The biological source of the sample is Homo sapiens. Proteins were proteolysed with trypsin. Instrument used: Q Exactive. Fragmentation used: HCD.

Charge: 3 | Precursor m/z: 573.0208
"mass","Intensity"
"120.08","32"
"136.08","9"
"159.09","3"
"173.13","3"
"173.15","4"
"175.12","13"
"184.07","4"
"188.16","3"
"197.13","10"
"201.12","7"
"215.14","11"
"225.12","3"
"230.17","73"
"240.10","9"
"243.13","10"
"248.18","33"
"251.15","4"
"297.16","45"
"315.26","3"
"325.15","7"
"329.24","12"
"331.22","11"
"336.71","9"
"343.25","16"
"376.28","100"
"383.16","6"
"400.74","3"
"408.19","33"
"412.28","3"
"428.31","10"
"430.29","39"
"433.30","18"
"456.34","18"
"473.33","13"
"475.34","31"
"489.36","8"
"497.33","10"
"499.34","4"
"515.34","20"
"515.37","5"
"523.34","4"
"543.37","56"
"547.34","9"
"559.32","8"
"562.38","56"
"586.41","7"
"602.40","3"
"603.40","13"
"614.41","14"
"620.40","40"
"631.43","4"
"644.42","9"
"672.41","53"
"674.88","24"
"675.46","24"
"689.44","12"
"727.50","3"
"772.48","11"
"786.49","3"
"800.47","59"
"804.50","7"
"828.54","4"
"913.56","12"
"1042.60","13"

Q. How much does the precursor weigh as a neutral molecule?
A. The m/z less the proton mass (1.00728), all multiplied by 3, is 1716.041 Da.

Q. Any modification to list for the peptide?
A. Yes. Present: a TMT 6/10/11-plex tag on the N-terminus and a TMT 6/10/11-plex tag on K11.

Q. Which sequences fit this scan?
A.
* (+229.16)-TVLEQLELSVK(+229.16) | 0.99

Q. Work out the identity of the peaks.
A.
  173.13 internal-LS-CO
  201.12 internal-LS
  215.14 internal-LE-CO
  225.12 internal-LE-H2O
  230.17 cleaved tag
  243.13 internal-LE
  331.22 b_1
  376.28 y_1
  412.28 b_2-H2O
  430.29 b_2
  475.34 y_2
  515.37 a_3
  543.37 b_3
  562.38 y_3
  644.42 a_4
  672.41 b_4
  675.46 y_4
  772.48 a_5
  786.49 y_5-H2O
  800.47 b_5
  804.50 y_5
  913.56 b_6
  1042.60 b_7

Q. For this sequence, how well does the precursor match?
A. A theoretical m/z of 573.0219 puts the error at -1.9 ppm.

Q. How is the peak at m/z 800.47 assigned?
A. m/z 800.47 is due to b_5, that is, the first 5 residues (TVLEQ), charge 1+.

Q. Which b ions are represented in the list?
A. b1, b2, b3, b4, b5, b6 and b7.